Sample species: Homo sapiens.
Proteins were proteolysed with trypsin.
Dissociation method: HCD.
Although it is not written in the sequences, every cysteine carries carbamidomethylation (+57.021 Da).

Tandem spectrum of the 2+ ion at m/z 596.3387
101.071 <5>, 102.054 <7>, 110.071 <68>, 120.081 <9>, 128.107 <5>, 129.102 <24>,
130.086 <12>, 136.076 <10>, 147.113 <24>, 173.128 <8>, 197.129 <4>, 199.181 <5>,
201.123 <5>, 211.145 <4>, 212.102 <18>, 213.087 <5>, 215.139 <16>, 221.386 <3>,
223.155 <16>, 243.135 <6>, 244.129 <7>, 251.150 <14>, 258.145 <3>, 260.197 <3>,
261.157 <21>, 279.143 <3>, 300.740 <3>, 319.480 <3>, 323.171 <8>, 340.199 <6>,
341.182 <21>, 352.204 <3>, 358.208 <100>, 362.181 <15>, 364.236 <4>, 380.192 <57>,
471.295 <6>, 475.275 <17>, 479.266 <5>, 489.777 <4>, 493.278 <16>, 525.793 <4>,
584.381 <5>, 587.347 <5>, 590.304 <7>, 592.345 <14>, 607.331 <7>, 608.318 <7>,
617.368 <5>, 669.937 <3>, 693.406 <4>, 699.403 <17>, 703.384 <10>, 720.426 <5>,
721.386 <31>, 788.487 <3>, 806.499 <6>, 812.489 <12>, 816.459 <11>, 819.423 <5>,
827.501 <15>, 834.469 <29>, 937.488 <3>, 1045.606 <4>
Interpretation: ELHIN(+0.98)LIPNK
Est. probability: 99%
Molecular formula: C54H90N14O16
Mass error: -2.6 ppm
Share of listed intensity explained: 78%
Measured neutral mass: 1190.663 Da
Assignments:
147.113	y_1
261.157	y_2
358.208	y_3
471.295	y_4
584.381	y_5
699.403	y_6
812.489	y_7
475.275	y_8²⁺
243.135	b_2
380.192	b_3
493.278	b_4
721.386	b_6
834.469	b_7
129.102	y_1-H2O
130.086	y_1-NH3
244.129	y_2-NH3
340.199	y_3-H2O
341.182	y_3-NH3
1045.606	y_9-NH3
362.181	b_3-H2O
590.304	b_5-H2O
703.384	b_6-H2O
816.459	b_7-H2O
102.054	a_1
215.139	a_2
352.204	a_3
587.347	precursor-H2O²⁺
211.145	internal IP
212.102	internal PN
223.155	internal LH-CO
251.150	internal LH
364.236	internal LHI
110.071	imm H